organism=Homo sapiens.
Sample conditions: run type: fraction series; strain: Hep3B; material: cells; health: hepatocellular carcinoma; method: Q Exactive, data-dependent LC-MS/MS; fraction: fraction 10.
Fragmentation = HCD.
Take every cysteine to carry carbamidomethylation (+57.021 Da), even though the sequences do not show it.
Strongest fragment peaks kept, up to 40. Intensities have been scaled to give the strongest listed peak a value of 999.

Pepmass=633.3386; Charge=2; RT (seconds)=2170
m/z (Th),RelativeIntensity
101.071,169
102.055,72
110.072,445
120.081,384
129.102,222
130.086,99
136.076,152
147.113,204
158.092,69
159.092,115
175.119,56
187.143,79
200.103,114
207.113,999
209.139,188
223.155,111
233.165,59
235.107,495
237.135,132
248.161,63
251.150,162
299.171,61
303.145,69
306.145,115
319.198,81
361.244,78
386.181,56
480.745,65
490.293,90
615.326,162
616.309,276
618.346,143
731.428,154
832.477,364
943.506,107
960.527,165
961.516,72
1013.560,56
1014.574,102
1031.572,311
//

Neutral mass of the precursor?
1264.663 Da. Working: subtract the proton mass 1.00728 from the m/z, then multiply by 2.

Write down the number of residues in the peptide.
11 residues in total.

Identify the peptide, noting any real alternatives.
SFAQTLQETLK (very strong, 99%)

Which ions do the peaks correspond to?
101.071 (imm(Q)) | 102.055 (imm(E)) | 120.081 (imm(F)) | 129.102 (y(1)-18) | 130.086 (y(1)-17) | 147.113 (y(1)) | 200.103 (internal AQ) | 207.113 (a(2)) | 235.107 (b(2)) | 306.145 (b(3)) | 361.244 (y(3)) | 618.346 (y(5)) | 731.428 (y(6)) | 832.477 (y(7)) | 943.506 (y(8)-17) | 960.527 (y(8)) | 1013.560 (y(9)-18) | 1031.572 (y(9))